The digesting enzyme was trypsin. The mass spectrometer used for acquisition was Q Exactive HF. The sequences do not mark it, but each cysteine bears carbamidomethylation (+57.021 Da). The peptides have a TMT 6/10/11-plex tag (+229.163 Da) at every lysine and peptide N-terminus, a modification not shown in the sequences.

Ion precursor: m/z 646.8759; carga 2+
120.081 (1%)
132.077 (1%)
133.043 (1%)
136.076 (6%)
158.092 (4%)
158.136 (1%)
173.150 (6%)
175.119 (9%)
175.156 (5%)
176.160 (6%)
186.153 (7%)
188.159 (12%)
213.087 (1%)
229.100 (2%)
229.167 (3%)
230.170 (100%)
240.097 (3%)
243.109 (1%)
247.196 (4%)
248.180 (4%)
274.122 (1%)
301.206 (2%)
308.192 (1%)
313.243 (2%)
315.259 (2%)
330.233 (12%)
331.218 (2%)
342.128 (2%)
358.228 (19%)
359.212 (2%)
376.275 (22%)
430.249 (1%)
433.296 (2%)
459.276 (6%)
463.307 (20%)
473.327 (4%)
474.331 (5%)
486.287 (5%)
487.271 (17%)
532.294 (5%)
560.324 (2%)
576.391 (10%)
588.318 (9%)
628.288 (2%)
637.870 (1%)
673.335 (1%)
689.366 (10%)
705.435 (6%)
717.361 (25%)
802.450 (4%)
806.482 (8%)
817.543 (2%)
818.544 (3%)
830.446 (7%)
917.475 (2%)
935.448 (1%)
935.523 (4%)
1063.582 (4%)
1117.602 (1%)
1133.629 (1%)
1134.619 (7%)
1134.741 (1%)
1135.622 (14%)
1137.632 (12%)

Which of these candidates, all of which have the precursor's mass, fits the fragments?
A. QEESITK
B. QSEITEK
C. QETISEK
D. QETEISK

QETEISK, labeled D. Match counts for b and y ions: 6 for A, 4 for B, 8 for C and 12 for D.

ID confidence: confident
Labelled peaks:
tag ion 230.170
a1 330.233
b1 358.228
y1 376.275
a2 459.276
y2 463.307
b2 487.271
a3 560.324
y3 576.391
b3 588.318
parent-H2O++ 637.870
a4 689.366
y4 705.435
b4 717.361
a5 802.450
y5 806.482
b5 830.446
b6 917.475
y6 935.523